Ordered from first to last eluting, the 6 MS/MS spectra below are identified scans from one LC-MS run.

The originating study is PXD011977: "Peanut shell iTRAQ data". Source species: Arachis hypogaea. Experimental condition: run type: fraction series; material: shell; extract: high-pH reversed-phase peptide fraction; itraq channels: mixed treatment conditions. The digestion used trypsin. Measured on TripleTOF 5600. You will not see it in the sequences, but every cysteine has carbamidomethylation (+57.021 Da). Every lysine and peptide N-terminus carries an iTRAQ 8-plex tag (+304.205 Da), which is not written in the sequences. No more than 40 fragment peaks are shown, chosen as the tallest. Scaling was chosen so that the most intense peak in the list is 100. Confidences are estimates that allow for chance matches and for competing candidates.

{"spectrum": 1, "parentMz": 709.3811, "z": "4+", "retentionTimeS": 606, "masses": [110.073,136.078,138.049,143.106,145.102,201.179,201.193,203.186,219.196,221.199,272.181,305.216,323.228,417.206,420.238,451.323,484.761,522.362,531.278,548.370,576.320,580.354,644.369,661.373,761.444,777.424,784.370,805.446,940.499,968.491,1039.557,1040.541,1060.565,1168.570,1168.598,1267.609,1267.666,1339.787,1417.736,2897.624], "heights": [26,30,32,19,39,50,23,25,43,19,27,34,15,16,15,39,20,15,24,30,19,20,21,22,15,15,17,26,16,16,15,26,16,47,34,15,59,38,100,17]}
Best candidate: RDGATYAEVVEPEDDKK
Certainty: fairly high, 90%
Chemical formula: C102[13C]21H200N31[15N]3O41
Interpreted peaks: y1+ (451.323), y6+ (1339.787), b5+ (805.446), b6++ (484.761), b7+ (1039.557), b8+ (1168.598), b9+ (1267.666), y6-H2O++ (661.373), imm(Y) (136.078), whole tag (305.216)

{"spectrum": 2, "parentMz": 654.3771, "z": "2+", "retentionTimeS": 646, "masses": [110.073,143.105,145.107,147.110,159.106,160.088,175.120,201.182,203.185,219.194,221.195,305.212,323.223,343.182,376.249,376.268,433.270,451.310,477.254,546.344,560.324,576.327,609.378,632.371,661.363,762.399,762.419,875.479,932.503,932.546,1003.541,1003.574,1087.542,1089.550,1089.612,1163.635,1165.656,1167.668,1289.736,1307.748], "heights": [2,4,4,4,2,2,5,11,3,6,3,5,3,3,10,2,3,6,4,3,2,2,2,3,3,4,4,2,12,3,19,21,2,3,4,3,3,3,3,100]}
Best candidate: AGITTSLNAR
Certainty: fairly high, 90%
Chemical formula: C48[13C]7H98N17[15N]O18
Interpreted peaks: y1+ (175.120), y5+ (560.324), y6+ (661.363), y7+ (762.419), y8+ (875.479), y9+ (932.503), b1+ (376.249), b2+ (433.270), whole tag (305.212)

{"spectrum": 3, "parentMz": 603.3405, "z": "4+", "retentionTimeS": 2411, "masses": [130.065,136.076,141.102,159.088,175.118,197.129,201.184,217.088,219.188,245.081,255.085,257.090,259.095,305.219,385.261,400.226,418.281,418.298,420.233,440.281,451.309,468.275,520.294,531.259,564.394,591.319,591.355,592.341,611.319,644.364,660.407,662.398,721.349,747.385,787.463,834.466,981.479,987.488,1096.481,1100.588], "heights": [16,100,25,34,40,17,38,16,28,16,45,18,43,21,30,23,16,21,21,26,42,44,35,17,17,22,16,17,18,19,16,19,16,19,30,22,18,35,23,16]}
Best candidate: TNAPVVPITLIGTGQIMPAGR
Certainty: fairly high, 90%
Chemical formula: C100[13C]7H184N29[15N]O30S
Interpreted peaks: y1+ (175.118), y4+ (400.226), y6+ (644.364), y10+ (987.488), y11+ (1100.588), b2+ (520.294), b5+ (787.463)

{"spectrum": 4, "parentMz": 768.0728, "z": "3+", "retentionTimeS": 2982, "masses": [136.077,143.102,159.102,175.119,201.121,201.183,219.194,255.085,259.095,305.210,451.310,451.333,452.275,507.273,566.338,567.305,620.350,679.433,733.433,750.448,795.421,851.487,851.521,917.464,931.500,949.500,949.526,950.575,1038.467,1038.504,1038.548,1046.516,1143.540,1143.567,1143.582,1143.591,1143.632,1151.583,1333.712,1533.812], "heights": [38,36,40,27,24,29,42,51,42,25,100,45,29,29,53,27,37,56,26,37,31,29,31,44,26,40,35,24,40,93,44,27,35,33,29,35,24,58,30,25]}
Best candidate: SDIITDPIPESGLEGLWR
Certainty: fairly high, 90%
Chemical formula: C96[13C]7H164N25[15N]O33
Interpreted peaks: y1+ (175.119), y9+ (1046.516), y10+ (1143.582), b2+ (507.273), b3+ (620.350), b4+ (733.433), b6+ (949.526), b6-H2O+ (931.500)

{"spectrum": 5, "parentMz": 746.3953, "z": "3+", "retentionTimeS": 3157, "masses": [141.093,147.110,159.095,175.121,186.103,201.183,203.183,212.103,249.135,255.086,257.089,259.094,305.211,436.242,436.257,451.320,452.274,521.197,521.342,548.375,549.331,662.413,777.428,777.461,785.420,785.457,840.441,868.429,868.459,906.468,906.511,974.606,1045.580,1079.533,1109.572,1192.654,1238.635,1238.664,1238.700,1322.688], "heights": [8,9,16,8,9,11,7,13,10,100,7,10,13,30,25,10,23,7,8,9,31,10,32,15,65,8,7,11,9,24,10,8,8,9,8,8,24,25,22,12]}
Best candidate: FPDGFPNIFIPNAQSIR
Certainty: fairly high, 90%
Chemical formula: C98[13C]7H157N26[15N]O27
Interpreted peaks: y1+ (175.121), y7+ (785.420), y9+ (1045.580), b1+ (452.274), b2+ (549.331), b5+ (868.459), b7+ (1079.533), b8+ (1192.654), b9-NH3+ (1322.688), a2+ (521.342), whole tag (305.211)

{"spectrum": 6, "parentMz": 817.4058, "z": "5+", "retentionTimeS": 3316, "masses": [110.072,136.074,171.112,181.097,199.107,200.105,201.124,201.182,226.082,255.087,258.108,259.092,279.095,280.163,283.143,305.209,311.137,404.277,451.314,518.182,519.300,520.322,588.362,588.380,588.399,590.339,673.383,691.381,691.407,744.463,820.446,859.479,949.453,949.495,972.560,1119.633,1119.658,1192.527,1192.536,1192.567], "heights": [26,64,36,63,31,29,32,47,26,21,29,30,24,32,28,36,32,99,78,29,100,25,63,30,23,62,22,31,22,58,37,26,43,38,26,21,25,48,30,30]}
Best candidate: VDATEENELAQEYDIQGFPTVYFFIDGVHK
Certainty: fairly high, 90%
Chemical formula: C173[13C]14H276N42[15N]2O58
Interpreted peaks: y1+ (451.314), y2+ (588.380), y4+ (744.463), y5+ (859.479), y6+ (972.560), y7+ (1119.658), b1+ (404.277), b2+ (519.300), b3+ (590.339), b4+ (691.381), b5+ (820.446), b6+ (949.495), b8+ (1192.567), b4-H2O+ (673.383), internal PT-CO (171.112), internal PT-H2O (181.097), internal PT (199.107), internal TV (201.124), internal QE (258.108), internal EE (259.092), internal YD (279.095), internal YF-CO (283.143), internal YF (311.137), imm(H) (110.072), imm(Y) (136.074), whole tag (305.209)